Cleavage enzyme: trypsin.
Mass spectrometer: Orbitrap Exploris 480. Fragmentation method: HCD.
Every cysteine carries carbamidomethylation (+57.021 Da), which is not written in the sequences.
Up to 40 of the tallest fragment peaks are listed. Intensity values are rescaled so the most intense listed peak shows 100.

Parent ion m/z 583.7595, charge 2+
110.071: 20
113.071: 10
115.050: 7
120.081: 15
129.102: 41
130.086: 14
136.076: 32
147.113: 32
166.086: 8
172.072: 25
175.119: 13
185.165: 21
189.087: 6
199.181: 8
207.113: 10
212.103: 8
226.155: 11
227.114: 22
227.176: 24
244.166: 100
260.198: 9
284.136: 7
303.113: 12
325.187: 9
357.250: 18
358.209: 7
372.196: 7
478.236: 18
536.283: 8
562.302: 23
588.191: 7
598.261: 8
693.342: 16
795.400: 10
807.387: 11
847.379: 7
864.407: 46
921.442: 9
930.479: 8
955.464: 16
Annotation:
m/z 115.050: b2
m/z 129.102: y1-H2O
m/z 130.086: y1-NH3
m/z 147.113: y1
m/z 172.072: b3
m/z 260.198: y2
m/z 303.113: b4
m/z 562.302: y5
m/z 588.191: b7-NH3
m/z 693.342: y6
m/z 807.387: y7
m/z 847.379: y8-NH3
m/z 864.407: y8
What it could be:
1. GGGMGNMGNMLK | 99%
Mods: none
Molecular formula: C45H79N15O15S3
Theoretical neutral mass: 1165.5042 Da
Error: +0.2 ppm
Backbone bonds with an ion: 8 of 11
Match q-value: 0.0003
Precursor neutral mass: 1165.504 Da
Residues the ladder does not order: G8-M10